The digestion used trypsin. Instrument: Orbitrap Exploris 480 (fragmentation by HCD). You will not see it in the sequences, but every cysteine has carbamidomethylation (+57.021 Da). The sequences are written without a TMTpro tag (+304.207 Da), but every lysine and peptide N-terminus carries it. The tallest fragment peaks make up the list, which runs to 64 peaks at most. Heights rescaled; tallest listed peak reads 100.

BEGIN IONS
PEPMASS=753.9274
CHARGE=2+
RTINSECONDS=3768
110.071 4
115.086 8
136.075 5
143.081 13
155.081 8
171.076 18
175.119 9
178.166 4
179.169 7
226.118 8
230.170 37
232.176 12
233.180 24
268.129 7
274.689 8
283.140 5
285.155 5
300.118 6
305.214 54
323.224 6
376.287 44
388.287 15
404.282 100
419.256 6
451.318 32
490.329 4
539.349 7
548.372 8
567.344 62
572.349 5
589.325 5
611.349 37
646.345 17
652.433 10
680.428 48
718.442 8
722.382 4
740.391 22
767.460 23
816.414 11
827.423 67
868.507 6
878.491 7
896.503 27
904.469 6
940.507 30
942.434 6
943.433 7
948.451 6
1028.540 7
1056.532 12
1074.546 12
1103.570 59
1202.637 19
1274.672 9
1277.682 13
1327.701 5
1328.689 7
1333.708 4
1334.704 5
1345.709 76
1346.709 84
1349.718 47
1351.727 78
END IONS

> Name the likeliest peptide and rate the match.
VYLSECK, 0.99

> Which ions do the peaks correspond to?
m/z 136.075: imm Y
m/z 305.214: cleaved tag
m/z 376.287: a1+
m/z 404.282: b1+
m/z 451.318: y1+
m/z 539.349: a2+
m/z 567.344: b2+
m/z 611.349: y2+
m/z 652.433: a3+
m/z 680.428: b3+
m/z 722.382: y3-H2O+
m/z 740.391: y3+
m/z 767.460: b4+
m/z 827.423: y4+
m/z 868.507: a5+
m/z 878.491: b5-H2O+
m/z 896.503: b5+
m/z 940.507: y5+
m/z 1028.540: a6+
m/z 1056.532: b6+
m/z 1103.570: y6+

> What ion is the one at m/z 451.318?
What appears at m/z 451.318 is y1+, namely the last residue (K), charge 1+.